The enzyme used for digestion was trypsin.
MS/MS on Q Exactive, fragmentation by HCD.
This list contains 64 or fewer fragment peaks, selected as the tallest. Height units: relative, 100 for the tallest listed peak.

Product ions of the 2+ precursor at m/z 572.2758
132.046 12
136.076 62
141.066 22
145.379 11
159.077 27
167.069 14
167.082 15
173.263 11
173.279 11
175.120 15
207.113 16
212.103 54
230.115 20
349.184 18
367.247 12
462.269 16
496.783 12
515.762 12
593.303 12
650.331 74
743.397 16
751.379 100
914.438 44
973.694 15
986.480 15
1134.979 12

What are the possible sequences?
ASAYTGMLSSR - near certain

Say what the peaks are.
* 136.076 = imm Y
* 141.066 = b2-H2O
* 159.077 = b2
* 175.120 = y1
* 212.103 = b3-H2O
* 230.115 = b3
* 349.184 = y3
* 462.269 = y4
* 650.331 = y6
* 751.379 = y7
* 914.438 = y8